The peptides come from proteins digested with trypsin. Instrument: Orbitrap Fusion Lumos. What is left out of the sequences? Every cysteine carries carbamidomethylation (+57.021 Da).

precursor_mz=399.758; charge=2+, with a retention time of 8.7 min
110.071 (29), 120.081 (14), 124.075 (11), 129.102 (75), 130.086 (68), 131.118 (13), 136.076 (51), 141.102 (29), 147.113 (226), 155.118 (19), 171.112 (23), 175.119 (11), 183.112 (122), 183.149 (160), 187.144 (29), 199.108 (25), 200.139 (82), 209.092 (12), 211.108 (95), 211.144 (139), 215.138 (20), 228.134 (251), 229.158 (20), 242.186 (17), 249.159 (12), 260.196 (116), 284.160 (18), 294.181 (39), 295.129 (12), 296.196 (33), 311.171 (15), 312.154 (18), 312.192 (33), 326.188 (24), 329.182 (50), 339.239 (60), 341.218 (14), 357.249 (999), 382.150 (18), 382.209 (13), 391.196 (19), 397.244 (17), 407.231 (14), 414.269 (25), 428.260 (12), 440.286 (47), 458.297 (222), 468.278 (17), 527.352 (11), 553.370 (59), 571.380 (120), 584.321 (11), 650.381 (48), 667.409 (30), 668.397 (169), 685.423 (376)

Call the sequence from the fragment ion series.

Converting the precursor at m/z 399.758 (2+) to neutral mass gives 797.501 Da.

y ions read from the C-terminal end; the starting point is water plus a proton (19.018):
y1 147.113: +128.095 = K
y2 260.196: +113.083 = L/I
y3 357.249: +97.053 = P
y4 458.297: +101.048 = T
y5 571.380: +113.083 = L/I
y6 685.423: +114.043 = N
Difference between MH+ and the last y ion: 113.09 = L/I

Take a proton (1.007) as the start and read the b series from the N-terminus:
b2 228.134: +227.127 = possibly A + R, or L/I + N, or Q + V
b3 341.218: +113.084 = L/I

The peptide in the match is INLTPLK, at 797.501 Da by calculation. Caveat: nothing in these steps tells L from I.

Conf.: secure
What each peak is: 129.102 y1-H2O; 130.086 y1-NH3; 147.113 y1; 171.112 internal TP-CO; 183.149 internal PL-CO; 187.144 internal LT-CO; 199.108 internal TP; 200.139 a2; 211.108 b2-NH3; 211.144 internal PL; 215.138 internal LT; 228.134 b2; 242.186 y2-H2O; 260.196 y2; 294.181 internal LTP-H2O; 311.171 internal NLT-H2O; 312.192 internal LTP; 329.182 internal NLT; 339.239 y3-H2O; 341.218 b3; 357.249 y3; 440.286 y4-H2O; 458.297 y4; 553.370 y5-H2O; 571.380 y5; 667.409 y6-H2O; 668.397 y6-NH3; 685.423 y6